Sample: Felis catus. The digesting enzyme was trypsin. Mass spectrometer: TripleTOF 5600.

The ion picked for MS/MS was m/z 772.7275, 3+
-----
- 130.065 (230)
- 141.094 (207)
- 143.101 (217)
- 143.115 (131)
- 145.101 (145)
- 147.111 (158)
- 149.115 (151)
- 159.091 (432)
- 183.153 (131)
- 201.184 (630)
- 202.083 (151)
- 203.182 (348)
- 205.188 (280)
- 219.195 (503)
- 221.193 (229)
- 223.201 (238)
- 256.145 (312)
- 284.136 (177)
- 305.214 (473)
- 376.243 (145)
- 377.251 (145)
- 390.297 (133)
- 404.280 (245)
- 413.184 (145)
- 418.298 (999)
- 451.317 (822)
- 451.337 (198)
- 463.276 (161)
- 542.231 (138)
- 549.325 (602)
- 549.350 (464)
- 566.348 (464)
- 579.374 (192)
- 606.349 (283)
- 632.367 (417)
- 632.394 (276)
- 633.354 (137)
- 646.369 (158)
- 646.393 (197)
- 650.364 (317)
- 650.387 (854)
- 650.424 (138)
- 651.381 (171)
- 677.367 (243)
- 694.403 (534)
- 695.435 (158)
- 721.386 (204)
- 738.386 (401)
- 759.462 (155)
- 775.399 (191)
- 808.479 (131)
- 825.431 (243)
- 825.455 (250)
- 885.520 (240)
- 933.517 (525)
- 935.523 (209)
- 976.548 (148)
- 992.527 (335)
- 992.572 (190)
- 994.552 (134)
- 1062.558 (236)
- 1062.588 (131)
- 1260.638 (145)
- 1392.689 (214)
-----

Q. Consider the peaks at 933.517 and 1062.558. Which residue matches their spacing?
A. Spacing 129.041 -> glutamate (E), residue mass 129.043.

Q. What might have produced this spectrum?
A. [+304.2054]-LMTPWEESNVMQDK[+304.2054]
Confidence: confident

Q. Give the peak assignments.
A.
m/z 418.298: b1
m/z 650.387: b3
m/z 451.317: y1
m/z 549.325: y2-NH3
m/z 694.403: y3
m/z 933.517: b5
m/z 305.214: tag ion
m/z 566.348: y2
m/z 159.091: immonium W
m/z 632.367: b3-H2O
m/z 825.455: y4
m/z 677.367: y3-NH3
m/z 1062.558: b6
m/z 1392.689: b9
m/z 1260.638: b8-H2O
m/z 413.184: PWE internal
m/z 390.297: a1

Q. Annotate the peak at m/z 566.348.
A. The ion y2 gives the peak at m/z 566.348; it corresponds to the last 2 residues (DK), charge 1+.